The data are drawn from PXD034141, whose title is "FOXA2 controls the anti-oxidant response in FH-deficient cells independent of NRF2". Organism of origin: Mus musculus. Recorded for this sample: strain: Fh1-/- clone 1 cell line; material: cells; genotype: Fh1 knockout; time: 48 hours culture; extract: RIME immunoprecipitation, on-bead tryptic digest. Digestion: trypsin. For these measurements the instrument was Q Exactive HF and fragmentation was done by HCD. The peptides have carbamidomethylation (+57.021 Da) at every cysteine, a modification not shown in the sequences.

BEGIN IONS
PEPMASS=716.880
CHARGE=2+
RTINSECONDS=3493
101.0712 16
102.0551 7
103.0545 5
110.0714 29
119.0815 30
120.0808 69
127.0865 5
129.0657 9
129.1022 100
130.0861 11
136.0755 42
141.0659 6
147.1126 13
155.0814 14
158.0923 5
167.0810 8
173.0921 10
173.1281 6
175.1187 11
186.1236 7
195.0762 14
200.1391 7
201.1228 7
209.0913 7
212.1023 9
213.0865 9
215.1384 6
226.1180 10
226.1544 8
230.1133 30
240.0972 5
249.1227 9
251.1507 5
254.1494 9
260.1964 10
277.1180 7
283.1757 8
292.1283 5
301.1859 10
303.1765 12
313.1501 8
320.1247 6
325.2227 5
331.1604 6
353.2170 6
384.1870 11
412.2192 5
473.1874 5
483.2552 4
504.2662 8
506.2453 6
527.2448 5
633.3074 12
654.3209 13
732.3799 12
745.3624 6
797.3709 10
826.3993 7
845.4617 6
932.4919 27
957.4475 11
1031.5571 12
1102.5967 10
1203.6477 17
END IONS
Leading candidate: TQTAVSIVEEDLK
Conf.: 99%
Elemental formula: C61H105N15O24
Intensity explained: 43%
Cleavages seen: 10 of 12
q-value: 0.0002
From protein: Transport and Golgi organization protein 1 homolog (Mia3, Q8BI84)
Protein positions: 1487-1499
Protein's organism: Mus musculus
Neutral mass: 1431.745 Da
Fragment matches:
y1-H2O: 129.1022
b2: 230.1133
y8: 932.4919
y11: 1203.6477
Imm-Q: 101.0712
y1: 147.1126
y9: 1031.5571
y6: 732.3799
y5: 633.3074
b4-H2O: 384.1870
y1-NH3: 130.0861
y2: 260.1964
y10: 1102.5967
b2-H2O: 212.1023
b2-NH3: 213.0865
y4: 504.2662
b3-H2O: 313.1501
Imm-E: 102.0551
y7: 845.4617
b3: 331.1604
int VEED: 473.1874
b5-H2O: 483.2552